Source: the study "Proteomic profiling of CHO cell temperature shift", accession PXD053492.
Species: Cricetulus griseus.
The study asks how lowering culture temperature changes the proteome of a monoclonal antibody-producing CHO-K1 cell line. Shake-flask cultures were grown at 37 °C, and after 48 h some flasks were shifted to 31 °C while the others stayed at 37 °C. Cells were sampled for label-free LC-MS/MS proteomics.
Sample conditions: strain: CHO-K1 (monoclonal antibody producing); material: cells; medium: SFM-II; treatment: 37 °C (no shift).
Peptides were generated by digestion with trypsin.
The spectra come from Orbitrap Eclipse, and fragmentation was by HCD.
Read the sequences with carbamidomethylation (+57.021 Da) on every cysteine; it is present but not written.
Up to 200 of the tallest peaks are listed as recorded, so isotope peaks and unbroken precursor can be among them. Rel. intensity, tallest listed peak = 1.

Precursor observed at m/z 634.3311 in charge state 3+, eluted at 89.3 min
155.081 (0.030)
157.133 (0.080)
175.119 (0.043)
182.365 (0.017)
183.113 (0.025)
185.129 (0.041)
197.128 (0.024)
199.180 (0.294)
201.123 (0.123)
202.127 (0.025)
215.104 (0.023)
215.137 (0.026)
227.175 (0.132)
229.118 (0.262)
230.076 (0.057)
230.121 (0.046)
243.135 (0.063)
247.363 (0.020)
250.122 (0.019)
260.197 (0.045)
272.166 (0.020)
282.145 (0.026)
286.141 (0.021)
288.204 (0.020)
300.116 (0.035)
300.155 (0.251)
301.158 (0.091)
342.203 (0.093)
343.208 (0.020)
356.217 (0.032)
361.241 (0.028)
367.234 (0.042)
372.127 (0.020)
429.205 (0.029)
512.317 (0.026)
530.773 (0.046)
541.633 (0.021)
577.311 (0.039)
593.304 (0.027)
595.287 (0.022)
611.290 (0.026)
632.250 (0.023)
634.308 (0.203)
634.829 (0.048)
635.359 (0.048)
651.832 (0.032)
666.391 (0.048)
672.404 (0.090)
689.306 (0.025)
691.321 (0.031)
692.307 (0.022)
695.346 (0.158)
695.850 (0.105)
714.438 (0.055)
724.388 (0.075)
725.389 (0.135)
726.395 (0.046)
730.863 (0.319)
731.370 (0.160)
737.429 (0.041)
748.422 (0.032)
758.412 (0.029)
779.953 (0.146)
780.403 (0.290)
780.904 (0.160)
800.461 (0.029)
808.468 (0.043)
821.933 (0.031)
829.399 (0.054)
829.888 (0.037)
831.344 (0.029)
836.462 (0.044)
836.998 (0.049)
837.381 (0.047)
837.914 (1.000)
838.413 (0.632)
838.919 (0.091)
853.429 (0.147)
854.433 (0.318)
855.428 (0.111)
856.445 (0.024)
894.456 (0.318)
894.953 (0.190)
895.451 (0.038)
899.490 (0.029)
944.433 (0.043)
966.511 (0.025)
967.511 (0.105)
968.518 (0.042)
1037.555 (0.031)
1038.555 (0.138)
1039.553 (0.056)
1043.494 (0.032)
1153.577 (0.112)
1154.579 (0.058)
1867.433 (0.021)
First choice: ILDVASLEVLNECNRR
Confidence: high, 99%
Competing matches: none in contention
Mods: only the fixed ones; Chemical formula: C79H137N25O27S; Theoretical neutral mass: 1899.9836 Da; Error: -6.4 ppm; Share of listed intensity explained: 54%; Bonds covered: 9 of 15; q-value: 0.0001; Order not shown by the fragments: V9-R15
Peak annotations: y1 at 175.12, y8^2+ at 530.77, y9^2+ at 595.29, y10^2+ at 651.83, y11^2+ at 695.35, y12^2+ at 730.86, y13^2+ at 780.40, y14^2+ at 837.91, y15^2+ at 894.46, b2 at 227.18, b3 at 342.20, y6-17 at 831.34, y7-17 at 944.43, y8-17 at 1043.49, y14-17^2+ at 829.40, a2 at 199.18, internal-SL-18 at 183.11, internal-SL at 201.12, internal-DV at 215.10, internal-LE-28 at 215.14, internal-LE at 243.14, internal-DVA at 286.14, internal-SL iso1 at 202.13, b3 iso1 at 343.21, y11^2+ iso1 at 695.85, y12^2+ iso1 at 731.37, y13^2+ iso1 at 780.90, y14^2+ iso1 at 838.41, y14^2+ iso2 at 838.92, y15^2+ iso1 at 894.95, y15^2+ iso2 at 895.45
Probable co-eluting peptide: LDAIEFTDTIK (2+, m/z 633.33): b2 at 229.12, y2 at 260.20, b3 at 300.16, y6 at 724.39, y7 at 853.43, y8 at 966.51, y9 at 1037.56